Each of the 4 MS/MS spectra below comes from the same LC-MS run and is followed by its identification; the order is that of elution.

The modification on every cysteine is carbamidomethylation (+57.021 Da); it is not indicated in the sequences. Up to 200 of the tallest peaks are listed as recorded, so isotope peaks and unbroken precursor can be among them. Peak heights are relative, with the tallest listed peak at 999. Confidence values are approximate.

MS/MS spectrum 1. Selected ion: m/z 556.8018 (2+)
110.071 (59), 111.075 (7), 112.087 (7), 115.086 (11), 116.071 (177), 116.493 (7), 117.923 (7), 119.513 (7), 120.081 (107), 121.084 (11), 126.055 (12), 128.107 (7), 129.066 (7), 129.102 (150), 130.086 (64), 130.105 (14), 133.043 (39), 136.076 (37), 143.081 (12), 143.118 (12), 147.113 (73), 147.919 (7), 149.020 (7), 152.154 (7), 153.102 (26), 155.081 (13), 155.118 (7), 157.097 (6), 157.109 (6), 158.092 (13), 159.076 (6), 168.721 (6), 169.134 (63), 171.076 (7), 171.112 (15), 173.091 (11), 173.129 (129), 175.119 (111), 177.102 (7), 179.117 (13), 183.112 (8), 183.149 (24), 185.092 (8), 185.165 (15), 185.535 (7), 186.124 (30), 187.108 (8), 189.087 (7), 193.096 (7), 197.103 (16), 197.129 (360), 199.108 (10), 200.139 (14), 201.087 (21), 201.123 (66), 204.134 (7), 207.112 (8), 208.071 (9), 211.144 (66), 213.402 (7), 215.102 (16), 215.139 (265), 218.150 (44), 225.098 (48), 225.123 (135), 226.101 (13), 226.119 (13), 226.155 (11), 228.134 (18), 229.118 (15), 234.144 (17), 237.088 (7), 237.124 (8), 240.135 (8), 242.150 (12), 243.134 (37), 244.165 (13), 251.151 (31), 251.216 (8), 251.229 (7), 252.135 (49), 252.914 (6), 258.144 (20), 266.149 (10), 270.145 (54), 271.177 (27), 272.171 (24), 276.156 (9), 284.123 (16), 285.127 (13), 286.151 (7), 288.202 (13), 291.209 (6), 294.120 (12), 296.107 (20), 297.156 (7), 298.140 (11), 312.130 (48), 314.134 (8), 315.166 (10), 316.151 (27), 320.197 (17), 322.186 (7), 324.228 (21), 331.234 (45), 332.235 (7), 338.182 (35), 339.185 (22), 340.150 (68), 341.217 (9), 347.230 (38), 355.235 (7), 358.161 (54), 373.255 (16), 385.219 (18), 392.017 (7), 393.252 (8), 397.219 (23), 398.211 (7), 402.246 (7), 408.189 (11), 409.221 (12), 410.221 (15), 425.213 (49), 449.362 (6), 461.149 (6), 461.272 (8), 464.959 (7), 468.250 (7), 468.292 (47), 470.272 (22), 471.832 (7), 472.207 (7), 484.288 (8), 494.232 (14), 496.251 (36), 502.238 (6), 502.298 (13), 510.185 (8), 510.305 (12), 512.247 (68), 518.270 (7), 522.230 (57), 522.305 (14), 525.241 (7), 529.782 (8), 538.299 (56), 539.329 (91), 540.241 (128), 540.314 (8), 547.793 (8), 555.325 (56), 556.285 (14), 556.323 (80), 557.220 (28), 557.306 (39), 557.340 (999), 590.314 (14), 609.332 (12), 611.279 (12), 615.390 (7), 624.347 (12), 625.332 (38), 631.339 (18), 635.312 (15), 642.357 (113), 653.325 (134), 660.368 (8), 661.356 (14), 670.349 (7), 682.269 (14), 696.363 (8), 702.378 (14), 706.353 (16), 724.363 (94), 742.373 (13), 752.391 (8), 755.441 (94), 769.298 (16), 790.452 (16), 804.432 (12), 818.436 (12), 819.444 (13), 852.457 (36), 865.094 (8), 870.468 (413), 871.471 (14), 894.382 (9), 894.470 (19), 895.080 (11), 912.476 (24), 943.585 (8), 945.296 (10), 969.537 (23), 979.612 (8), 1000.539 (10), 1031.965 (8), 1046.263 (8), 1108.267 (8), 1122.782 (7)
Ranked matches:
1. [+42.0106]-TVDLSSHLAK, probability 0.99
Calculated mass: 1111.5873 Da
Identified fragments:
- 110.071: immonium H
- 111.075: immonium H iso1
- 116.071: a1
- 129.102: y1-H2O
- 130.086: y1-NH3
- 130.105: y1-H2O iso1
- 147.113: y1
- 200.139: y2-H2O
- 201.123: y2-NH3
- 215.139: a2
- 218.150: y2
- 225.123: b2-H2O
- 243.134: b2
- 294.120: int(SSH-H2O)
- 298.140: int(DLS-H2O)
- 312.130: int(SSH)
- 316.151: int(DLS)
- 322.186: int(HLA)
- 331.234: y3
- 332.235: y3 iso1
- 338.182: int(SHL)
- 340.150: b3-H2O
- 358.161: b3
- 409.221: int(SHLA)
- 425.213: int(LSSH)
- 468.292: y4
- 538.299: y5-NH3
- 547.793: precursor-H2O^2
- 624.347: y6-H2O
- 625.332: y6-NH3
- 642.357: y6
- 755.441: y7
- 852.457: y8-H2O
- 870.468: y8
- 871.471: y8 iso1
- 969.537: y9

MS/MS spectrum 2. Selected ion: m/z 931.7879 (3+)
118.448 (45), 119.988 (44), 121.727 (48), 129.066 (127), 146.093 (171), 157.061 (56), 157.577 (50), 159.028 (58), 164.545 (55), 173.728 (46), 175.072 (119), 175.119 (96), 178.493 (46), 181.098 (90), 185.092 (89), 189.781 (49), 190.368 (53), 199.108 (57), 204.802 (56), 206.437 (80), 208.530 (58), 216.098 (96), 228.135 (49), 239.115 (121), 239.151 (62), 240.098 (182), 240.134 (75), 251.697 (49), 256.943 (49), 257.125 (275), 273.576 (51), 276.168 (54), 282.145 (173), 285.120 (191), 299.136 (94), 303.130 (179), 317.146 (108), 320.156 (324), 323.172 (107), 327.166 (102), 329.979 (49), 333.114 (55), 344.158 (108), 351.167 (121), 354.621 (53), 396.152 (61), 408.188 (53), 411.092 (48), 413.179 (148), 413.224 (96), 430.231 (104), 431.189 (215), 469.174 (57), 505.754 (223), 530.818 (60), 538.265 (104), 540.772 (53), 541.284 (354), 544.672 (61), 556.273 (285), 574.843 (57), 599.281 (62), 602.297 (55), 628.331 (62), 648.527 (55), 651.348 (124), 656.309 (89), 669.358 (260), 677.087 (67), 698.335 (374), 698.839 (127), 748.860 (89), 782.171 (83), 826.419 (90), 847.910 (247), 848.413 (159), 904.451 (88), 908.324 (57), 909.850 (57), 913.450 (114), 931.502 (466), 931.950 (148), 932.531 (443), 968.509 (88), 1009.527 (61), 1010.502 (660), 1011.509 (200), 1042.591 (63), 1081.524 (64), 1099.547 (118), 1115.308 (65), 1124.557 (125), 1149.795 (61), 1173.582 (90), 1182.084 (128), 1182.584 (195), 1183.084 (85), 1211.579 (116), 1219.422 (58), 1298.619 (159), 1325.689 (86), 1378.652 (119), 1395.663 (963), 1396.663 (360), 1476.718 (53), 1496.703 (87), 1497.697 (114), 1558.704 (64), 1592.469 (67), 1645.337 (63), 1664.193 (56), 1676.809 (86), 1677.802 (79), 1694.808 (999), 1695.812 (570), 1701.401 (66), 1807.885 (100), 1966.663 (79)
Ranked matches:
1. SSQQPAASTQLPTTPSSNPSGLN[+0.9840]QHTR, probability 0.95
2. SSQQPAASTQLPTTPSSNPSGLNQ[+0.9840]HTR, probability 0.05
Localization is not certain.
Calculated mass: 2792.3325 Da
Identified fragments (first sequence):
- 157.061: b2-H2O
- 175.072: b2
- 175.119: y1
- 181.098: int(PT-H2O)
- 185.092: int(PS)
- 199.108: int(PT)
- 216.098: int(SQ)
- 239.115: int(HT)
- 240.134: int(PAA)
- 257.125: int(QQ)
- 276.168: y2
- 285.120: b3-H2O
- 299.136: int(SNP)
- 303.130: b3
- 317.146: int(STQ)
- 327.166: int(PAAS)
- 344.158: int(SQQ)
- 413.179: b4-H2O
- 413.224: y3
- 430.231: int(STQL)
- 431.189: b4
- 505.754: y9^2
- 541.284: y4
- 556.273: int(PAASTQ)
- 599.281: b6
- 656.309: y5
- 698.335: y13^2
- 698.839: y13^2 iso1
- 748.860: y14^2
- 826.419: y7
- 847.910: y16^2
- 848.413: y16^2 iso1
- 904.451: y17^2
- 913.450: y8
- 1010.502: y9
- 1011.509: y9 iso1
- 1081.524: b11-H2O
- 1099.547: b11
- 1182.084: y23^2
- 1182.584: y23^2 iso1
- 1183.084: y23^2 iso2
- 1211.579: y11
- 1298.619: y12
- 1395.663: y13
- 1396.663: y13 iso1
- 1496.703: y14
- 1497.697: y14 iso1
- 1676.809: y16-H2O
- 1677.802: y16-H2O iso1
- 1694.808: y16
- 1695.812: y16 iso1
- 1807.885: y17

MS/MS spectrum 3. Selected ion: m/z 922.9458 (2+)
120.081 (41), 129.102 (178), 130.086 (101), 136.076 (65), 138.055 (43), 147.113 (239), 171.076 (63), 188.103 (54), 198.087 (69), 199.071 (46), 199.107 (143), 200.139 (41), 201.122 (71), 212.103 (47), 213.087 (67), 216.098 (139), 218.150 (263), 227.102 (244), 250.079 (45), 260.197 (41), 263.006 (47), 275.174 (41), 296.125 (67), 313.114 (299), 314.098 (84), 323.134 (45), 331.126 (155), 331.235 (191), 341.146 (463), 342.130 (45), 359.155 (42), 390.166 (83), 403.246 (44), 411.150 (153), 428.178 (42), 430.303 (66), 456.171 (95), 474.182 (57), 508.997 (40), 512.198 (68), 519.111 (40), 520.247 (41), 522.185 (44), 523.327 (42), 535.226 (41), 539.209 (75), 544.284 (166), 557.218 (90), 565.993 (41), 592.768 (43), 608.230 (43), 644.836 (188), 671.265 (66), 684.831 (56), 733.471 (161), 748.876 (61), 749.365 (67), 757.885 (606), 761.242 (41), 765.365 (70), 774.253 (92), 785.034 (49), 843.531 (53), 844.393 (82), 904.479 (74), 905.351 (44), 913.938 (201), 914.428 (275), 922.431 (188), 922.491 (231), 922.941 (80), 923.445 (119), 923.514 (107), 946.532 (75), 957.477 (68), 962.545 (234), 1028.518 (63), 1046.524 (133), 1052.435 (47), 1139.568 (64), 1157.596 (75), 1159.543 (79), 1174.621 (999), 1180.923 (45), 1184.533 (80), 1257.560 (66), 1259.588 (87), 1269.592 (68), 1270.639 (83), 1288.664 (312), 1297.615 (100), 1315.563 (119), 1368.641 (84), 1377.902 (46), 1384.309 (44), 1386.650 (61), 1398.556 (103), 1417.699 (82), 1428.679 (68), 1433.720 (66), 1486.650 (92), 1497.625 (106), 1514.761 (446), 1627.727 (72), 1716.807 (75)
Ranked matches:
1. QSDPENPDNDRFVLAK, probability 0.99
Calculated mass: 1843.8701 Da
Identified fragments:
- 120.081: immonium F
- 129.102: y1-H2O
- 130.086: y1-NH3
- 147.113: y1
- 188.103: a2
- 198.087: b2-H2O
- 199.071: b2-NH3
- 199.107: int(PE-CO)
- 200.139: y2-H2O
- 201.122: y2-NH3
- 212.103: int(NP)
- 213.087: int(DP)
- 216.098: b2
- 218.150: y2
- 227.102: int(PE)
- 313.114: b3-H2O
- 314.098: b3-NH3
- 323.134: int(PEN-H2O)
- 331.126: b3
- 331.235: y3
- 341.146: int(PEN)
- 342.130: int(DPE)
- 403.246: int(RFV)
- 411.150: b4-NH3
- 428.178: b4
- 430.303: y4
- 456.171: int(DPEN)
- 539.209: b5-H2O
- 557.218: b5
- 644.836: y11^2
- 671.265: b6
- 733.471: y6
- 748.876: y13-H2O^2
- 749.365: y13-NH3^2
- 757.885: y13^2
- 913.938: precursor-H2O^2
- 914.428: precursor-NH3^2
- 922.941: precursor^2
- 923.445: precursor^2 iso1
- 962.545: y8
- 1157.596: y10-NH3
- 1174.621: y10
- 1288.664: y11
- 1398.556: b12-NH3
- 1417.699: y12
- 1497.625: b13-NH3
- 1514.761: y13
- 1627.727: b14
- 1716.807: y15

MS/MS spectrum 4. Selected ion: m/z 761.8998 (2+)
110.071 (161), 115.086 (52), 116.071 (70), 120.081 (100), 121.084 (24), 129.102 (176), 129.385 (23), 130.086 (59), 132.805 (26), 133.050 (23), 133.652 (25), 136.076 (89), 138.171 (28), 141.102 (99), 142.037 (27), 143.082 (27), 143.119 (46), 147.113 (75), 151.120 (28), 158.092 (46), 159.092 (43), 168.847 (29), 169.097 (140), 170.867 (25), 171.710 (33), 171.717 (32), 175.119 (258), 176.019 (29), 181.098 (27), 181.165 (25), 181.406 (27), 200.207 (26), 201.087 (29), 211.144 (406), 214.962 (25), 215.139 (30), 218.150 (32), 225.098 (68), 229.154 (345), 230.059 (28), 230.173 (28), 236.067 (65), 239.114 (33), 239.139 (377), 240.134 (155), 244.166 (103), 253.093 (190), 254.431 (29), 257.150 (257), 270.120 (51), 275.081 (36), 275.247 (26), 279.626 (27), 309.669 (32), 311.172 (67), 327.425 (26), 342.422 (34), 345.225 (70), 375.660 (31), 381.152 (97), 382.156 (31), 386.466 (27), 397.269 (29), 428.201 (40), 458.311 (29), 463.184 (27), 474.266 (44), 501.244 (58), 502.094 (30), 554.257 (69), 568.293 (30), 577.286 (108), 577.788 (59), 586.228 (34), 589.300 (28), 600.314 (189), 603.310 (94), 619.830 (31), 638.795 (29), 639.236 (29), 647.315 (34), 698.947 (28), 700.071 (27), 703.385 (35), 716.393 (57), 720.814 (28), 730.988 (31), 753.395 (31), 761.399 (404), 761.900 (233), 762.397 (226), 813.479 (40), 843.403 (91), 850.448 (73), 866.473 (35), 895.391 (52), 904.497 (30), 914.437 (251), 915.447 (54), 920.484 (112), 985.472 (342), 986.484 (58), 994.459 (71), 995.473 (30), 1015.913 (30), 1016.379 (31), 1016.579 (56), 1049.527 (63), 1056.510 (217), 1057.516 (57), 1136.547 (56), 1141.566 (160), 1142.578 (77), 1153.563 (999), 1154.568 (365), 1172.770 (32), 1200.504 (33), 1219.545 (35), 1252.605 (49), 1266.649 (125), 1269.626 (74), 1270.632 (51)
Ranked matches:
1. [+42.0106]-TILPAAAQDVYYR, probability 0.99
Calculated mass: 1521.7827 Da
Identified fragments:
- 115.086: int(AA-CO)
- 116.071: a1
- 136.076: immonium Y
- 141.102: int(PA-CO)
- 143.082: int(AA)
- 158.092: y1-NH3
- 169.097: int(PA)
- 175.119: y1
- 211.144: int(LP)
- 229.154: a2
- 239.139: b2-H2O
- 240.134: int(PAA)
- 257.150: b2
- 311.172: int(PAAA)
- 501.244: y3
- 554.257: int(PAAAQD)
- 577.286: y10^2
- 577.788: y10^2 iso1
- 600.314: y4
- 761.900: precursor^2
- 762.397: precursor^2 iso1
- 843.403: y6
- 914.437: y7
- 915.447: y7 iso1
- 985.472: y8
- 986.484: y8 iso1
- 1056.510: y9
- 1057.516: y9 iso1
- 1136.547: y10-NH3
- 1153.563: y10
- 1154.568: y10 iso1
- 1266.649: y11

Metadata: Taxon: Homo sapiens. Conditions of this sample: clinical group: histologically normal; time: adult; material: ovary; extract: SDS-PAGE gel protein fractionation; method: gel fractionation, LTQ Orbitrap Elite; fraction: 12. The protease used was trypsin. Fragment ions were generated by HCD.